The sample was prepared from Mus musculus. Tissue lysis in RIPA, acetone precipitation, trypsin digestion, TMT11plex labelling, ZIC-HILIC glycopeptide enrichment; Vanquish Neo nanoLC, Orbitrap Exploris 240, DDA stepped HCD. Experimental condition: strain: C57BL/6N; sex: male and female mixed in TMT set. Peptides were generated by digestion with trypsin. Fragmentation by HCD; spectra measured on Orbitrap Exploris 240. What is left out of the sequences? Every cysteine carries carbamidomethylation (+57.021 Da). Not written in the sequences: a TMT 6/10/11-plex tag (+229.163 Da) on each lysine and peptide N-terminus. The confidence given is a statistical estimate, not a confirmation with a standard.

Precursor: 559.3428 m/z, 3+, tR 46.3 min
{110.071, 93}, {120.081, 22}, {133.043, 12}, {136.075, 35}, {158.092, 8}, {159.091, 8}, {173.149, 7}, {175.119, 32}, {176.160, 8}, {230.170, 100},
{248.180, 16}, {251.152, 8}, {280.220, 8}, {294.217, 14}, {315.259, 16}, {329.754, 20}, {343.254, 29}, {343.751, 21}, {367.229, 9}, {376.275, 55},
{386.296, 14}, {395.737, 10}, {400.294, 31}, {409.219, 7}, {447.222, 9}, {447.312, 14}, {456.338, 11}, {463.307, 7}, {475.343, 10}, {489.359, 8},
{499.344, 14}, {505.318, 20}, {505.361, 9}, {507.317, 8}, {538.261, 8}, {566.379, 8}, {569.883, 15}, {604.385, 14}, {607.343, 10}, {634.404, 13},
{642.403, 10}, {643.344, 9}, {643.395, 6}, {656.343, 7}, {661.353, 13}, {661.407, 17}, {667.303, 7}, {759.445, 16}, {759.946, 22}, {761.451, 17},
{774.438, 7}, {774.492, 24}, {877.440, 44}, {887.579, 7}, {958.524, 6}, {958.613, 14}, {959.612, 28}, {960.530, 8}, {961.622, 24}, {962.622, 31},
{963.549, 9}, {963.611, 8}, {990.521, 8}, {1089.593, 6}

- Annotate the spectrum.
  175.119	y1 +R
409.219	y3 +AY
538.261	y4 +E
667.303	y5 +E
877.440	y7 +PL
990.521	y8 +L
1089.593	y9 +V
294.217	b1^2+ +K
343.751	b2^2+ +V
400.294	b3^2+ +L
505.361	b5^2+ +PL
569.883	b6^2+ +E
634.404	b7^2+ +E
158.092	y1-17
661.407	b8-17^2+
136.075	Y immonium
230.170	whole tag

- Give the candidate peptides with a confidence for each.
  KVLPLEEAYR (99%)